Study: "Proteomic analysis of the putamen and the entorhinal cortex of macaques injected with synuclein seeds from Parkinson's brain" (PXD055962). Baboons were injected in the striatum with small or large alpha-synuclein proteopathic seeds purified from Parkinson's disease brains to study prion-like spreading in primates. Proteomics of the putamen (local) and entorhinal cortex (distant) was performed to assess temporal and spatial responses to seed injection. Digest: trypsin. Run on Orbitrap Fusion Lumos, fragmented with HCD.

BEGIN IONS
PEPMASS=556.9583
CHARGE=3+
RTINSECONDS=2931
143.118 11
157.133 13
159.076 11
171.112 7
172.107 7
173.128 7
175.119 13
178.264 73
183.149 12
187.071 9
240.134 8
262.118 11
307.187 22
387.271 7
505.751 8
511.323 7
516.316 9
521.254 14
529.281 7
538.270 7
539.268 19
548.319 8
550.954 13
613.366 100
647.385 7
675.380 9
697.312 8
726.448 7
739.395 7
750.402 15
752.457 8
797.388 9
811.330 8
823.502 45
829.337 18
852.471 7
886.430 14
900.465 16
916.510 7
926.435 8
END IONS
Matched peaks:
a2 172.107
y1 175.119
y5^2+ 307.187
y3 387.271
y4 516.316
p-18^3+ 550.954
y5 613.366
b6-18 697.312
y6 726.448
y7 823.502
b7-17 829.337
Peptide candidates: {"QAEEEKMPLPELVR": "90%"}
Mods: none
Matched intensity: 42%
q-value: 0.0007
From protein: Ubiquitin carboxyl-terminal hydrolase (USP5, A0A096NXI9)
Position in protein: 511-524
Residues whose order the peaks leave open: Q1-M7, L12-V13